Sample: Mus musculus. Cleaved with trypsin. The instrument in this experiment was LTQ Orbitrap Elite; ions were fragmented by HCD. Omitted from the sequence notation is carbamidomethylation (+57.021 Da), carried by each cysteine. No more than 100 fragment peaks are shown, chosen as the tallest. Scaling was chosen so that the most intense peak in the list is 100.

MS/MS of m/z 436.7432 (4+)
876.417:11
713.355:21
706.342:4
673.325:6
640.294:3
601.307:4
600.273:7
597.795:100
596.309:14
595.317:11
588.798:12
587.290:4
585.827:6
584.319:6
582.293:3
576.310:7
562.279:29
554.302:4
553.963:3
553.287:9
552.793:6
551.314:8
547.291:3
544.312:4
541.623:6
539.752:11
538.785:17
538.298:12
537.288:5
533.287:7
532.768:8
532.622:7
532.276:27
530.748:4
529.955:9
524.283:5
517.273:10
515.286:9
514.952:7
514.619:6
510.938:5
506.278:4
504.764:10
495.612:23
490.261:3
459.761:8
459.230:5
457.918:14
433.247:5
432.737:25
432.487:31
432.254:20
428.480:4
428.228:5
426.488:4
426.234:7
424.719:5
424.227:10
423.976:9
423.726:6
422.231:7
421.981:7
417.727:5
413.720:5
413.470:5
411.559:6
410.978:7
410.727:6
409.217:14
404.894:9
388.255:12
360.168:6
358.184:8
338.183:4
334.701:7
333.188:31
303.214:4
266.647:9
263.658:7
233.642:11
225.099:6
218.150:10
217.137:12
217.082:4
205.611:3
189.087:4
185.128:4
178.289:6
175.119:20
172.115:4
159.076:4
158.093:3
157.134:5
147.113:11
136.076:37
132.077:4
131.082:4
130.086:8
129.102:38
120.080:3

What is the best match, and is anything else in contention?
NQLRRPQYRPPYR
Posterior probability: 99%

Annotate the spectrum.
imm Y 136.076 | y1-NH3 158.093 | y1 175.119 | b2-H2O 225.099 | y4++ 266.647 | b5++ 334.701 | y2 338.183 | b9+++ 404.894 | y9+++ 411.559 | y6++ 426.234 | parent-NH3++++ 432.487 | parent-NH3++++ iso1 432.737 | y7++ 490.261 | y8++ 538.785

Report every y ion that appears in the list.
y1, y2, y4, y6, y7, y8 and y9.